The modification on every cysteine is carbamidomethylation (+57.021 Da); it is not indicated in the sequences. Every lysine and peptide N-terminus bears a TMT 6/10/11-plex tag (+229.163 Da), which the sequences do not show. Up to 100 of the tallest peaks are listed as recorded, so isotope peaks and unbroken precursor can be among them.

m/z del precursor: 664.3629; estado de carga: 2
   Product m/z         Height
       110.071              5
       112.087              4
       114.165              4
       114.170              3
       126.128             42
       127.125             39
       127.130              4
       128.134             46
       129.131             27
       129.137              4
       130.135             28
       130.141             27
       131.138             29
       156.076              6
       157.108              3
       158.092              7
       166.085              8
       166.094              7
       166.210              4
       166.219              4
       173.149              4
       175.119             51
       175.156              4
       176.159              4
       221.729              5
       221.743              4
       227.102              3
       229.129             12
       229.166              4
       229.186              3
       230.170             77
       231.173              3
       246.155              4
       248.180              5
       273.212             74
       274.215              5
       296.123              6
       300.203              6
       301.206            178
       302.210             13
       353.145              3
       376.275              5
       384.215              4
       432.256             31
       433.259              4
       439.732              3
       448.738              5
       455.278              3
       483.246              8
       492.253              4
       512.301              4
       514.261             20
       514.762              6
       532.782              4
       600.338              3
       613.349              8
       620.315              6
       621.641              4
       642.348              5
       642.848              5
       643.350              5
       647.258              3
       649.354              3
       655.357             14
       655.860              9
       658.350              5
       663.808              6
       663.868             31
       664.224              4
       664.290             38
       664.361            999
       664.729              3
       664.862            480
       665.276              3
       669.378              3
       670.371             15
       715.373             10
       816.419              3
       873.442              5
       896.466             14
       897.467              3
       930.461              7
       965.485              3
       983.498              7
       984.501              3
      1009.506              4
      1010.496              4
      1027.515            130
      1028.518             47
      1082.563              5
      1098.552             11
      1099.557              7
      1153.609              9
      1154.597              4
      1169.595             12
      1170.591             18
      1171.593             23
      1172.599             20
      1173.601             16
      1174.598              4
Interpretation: APGGTGPESVAR (0.99)
PTMs: only the fixed ones | Theoretical neutral mass: 1326.7095 Da | Mass error: +1.3 ppm | Explained intensity: 87% | Bonds covered: 10 of 11 | Species: Oceanidesulfovibrio marinus | Observed mass: 1326.711 Da | Order not shown by the fragments: P7-E8
Assigned peaks: precursor^2 (664.361), precursor^2 13C (664.862), b1 (301.206), y11 (1027.515), cleaved tag (230.170), a1 (273.212), y1 (175.119), y11 13C (1028.518), reporter ion (128.134), reporter ion (126.128), reporter ion (127.125), y4 (432.256), reporter ion (131.138), reporter ion (130.135), reporter ion (130.141), reporter ion (129.131), y11^2 (514.261), b6 (670.371), b8 (896.466), precursor-18^2 (655.357), b1 13C (302.210), y2-17 (229.129), y7 (715.373), b11 (1153.609), precursor-18^2 13C (655.860), b5 (613.349), b9 (983.498), y10 (930.461), y1-17 (158.092), y11^2 13C (514.762), b10 (1082.563), a1 13C (274.215), y9 (873.442), y6 (658.350), immonium R-17 (112.087), y2 (246.155), y4 13C (433.259), b4 (512.301), y11-18 (1009.506), reporter ion (127.130), y11-17 (1010.496), reporter ion (129.137), y1-18 (157.108), y8 (816.419), cleaved tag 13C (231.173), b3 (455.278), b9 13C (984.501), b8 13C (897.467), b9-18 (965.485), PE internal (227.102)

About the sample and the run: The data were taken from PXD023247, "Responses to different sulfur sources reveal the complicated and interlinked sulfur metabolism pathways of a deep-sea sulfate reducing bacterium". The sample derives from Oceanidesulfovibrio marinus. Experimental condition: run type: fraction series; strain: CS1; material: cells. The digestion used trypsin. Instrument and fragmentation method: Q Exactive Plus, HCD.